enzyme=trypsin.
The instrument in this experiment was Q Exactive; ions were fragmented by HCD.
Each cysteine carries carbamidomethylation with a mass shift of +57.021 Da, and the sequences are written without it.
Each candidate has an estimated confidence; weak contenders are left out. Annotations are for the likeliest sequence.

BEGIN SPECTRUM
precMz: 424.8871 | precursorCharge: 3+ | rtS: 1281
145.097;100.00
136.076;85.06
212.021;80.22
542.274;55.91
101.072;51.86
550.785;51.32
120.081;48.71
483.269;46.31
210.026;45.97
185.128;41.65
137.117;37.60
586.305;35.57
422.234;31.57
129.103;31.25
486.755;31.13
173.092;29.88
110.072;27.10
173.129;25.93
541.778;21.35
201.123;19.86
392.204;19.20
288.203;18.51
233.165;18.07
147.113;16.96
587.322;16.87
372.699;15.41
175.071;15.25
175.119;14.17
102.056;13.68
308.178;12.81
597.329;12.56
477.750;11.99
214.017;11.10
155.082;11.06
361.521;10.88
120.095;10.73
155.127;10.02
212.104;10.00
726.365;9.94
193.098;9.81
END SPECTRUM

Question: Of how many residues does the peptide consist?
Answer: Length: 10 residues.

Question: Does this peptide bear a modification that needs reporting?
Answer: Yes, namely a heavy SILAC label on R9 and a heavy SILAC label on R10.

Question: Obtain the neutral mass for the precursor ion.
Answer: 1271.639 Da = 3 × (m/z − 1.00728).

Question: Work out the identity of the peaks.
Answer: 145.097 -> a2; 136.076 -> imm Y; 542.274 -> y8-NH3 2+; 101.072 -> imm Q; 550.785 -> y8 2+; 185.128 -> y1; 586.305 -> y9 2+; 422.234 -> y6 2+; 486.755 -> y7 2+; 173.092 -> b2; 541.778 -> y8-H2O 2+; 372.699 -> y5 2+; 102.056 -> imm E; 308.178 -> y4 2+; 477.750 -> y7-H2O 2+; 155.082 -> b2-H2O

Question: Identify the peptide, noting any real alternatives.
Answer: TAQEVETYR(+10)R(+10)
ID confidence: secure, 99%
Next best: none in contention

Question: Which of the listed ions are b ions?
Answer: b2.

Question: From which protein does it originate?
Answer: Probable ATP-dependent RNA helicase DDX5 (DDX5, P17844, Homo sapiens), residues 69 to 78.